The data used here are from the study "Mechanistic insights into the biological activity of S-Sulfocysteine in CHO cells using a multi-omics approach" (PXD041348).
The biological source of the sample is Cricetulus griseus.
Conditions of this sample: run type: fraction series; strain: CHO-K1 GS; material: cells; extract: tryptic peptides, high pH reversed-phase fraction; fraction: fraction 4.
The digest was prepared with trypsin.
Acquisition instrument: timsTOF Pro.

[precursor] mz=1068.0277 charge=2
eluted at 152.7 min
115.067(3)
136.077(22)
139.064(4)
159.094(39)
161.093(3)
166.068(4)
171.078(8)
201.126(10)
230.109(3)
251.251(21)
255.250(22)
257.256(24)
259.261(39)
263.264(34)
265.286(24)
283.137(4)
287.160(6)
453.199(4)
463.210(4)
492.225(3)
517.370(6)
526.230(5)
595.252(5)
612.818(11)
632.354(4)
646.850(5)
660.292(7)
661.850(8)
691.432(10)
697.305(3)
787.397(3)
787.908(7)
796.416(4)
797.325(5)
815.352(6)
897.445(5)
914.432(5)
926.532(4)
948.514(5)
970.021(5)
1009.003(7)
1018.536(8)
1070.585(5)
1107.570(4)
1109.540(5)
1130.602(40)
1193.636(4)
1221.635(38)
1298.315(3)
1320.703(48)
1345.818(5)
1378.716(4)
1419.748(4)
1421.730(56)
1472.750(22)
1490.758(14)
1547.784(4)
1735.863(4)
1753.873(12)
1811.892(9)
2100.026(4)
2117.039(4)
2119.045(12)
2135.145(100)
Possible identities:
- [+304.2071]-LVSSPC[+57.0215]C[+57.0215]IVTSTYGWT: medium, 80%
What each peak is: 526.230 = y_4+ | 815.352 = y_7+ | 914.432 = y_8+ | 517.370 = b_2+ | 691.432 = b_4+ | 948.514 = b_6+ | 1221.635 = b_8+ | 1320.703 = b_9+ | 1421.730 = b_10+ | 1490.758 = b_11-H2O+ | 1811.892 = b_14-H2O+ | 1193.636 = a_8+ | 453.199 = int. TSTY | 136.077 = immonium Y | 159.094 = immonium W